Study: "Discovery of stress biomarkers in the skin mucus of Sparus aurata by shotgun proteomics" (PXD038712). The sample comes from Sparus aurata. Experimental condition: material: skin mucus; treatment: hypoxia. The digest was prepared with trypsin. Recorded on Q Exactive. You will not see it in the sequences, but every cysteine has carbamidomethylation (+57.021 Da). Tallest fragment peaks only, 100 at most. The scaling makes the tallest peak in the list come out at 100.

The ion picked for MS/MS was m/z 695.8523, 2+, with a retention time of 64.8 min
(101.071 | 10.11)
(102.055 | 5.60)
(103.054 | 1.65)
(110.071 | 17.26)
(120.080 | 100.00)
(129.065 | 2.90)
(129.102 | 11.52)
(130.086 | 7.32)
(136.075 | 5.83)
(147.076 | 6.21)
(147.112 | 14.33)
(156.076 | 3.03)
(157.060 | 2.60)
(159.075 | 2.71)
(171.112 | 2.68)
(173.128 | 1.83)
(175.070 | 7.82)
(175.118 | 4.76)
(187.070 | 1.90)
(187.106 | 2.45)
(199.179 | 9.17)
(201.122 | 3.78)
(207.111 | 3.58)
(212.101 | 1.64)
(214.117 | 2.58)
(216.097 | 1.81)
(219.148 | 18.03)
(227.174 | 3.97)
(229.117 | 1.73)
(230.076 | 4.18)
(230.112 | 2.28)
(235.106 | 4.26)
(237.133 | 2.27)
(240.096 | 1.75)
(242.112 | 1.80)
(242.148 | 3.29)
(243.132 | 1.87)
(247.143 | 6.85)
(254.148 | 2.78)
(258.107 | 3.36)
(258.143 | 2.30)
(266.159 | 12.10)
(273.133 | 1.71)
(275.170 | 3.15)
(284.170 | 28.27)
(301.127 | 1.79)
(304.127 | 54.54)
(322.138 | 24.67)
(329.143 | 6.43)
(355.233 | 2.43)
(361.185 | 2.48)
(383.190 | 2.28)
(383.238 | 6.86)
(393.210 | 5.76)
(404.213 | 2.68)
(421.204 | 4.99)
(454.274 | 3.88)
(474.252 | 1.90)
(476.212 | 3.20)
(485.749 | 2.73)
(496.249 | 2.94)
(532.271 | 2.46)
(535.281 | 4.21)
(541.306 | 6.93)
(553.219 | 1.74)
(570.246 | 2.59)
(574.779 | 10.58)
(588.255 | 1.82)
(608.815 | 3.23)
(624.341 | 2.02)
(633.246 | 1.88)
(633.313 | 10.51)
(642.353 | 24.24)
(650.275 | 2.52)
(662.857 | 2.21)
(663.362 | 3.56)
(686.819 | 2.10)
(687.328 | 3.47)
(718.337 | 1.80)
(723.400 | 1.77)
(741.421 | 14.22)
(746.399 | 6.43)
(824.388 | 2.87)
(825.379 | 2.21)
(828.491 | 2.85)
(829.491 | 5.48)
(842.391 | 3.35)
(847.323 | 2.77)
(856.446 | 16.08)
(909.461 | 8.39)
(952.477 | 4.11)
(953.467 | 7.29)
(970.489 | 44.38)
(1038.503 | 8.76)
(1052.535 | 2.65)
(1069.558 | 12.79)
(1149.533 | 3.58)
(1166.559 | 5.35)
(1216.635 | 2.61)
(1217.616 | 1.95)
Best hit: SSFVNDVTSAVHK
Probability correct: 0.99
Elemental formula: C60H95N17O21
Theoretical neutral mass: 1389.6888 Da
Error: +0.9 ppm
Bonds covered: 11 of 12
Source protein: Plakophilin 1b (PKP1, A0A671YUV4)
Organism: Sparus aurata
Observed mass: 1389.690 Da
Identified fragments: F immonium (120.080) | b3-H2O (304.127) | y9 (970.489) | y2 (284.170) | b3 (322.138) | y6 (642.353) | FV-CO internal (219.148) | H immonium (110.071) | y8 (856.446) | y1 (147.112) | y7 (741.421) | y10 (1069.558) | y2-H2O (266.159) | y1-H2O (129.102) | b2 (175.070) | y1-NH3 (130.086) | y9-NH3 (953.467) | y5 (541.306) | y3 (383.238) | FV internal (247.143) | VND internal (329.143) | a2 (147.076) | a4 (393.210) | b4 (421.204) | SF internal (235.106) | y10++ (535.281) | ND internal (230.076) | y9-H2O (952.477) | y4 (454.274) | VT internal (201.122) | SF-CO internal (207.111) | parent-NH3++ (687.328) | y11++ (608.815) | FVND internal (476.212) | y9++ (485.749) | SA internal (159.075) | AV internal (171.112) | y10-NH3 (1052.535) | y11 (1216.635) | b2-H2O (157.060) | VN internal (214.117) | b6 (650.275) | FVN internal (361.185) | SAV internal (258.143) | VH internal (237.133) | y6-H2O (624.341) | b6-NH3 (633.246) | VT-CO internal (173.128)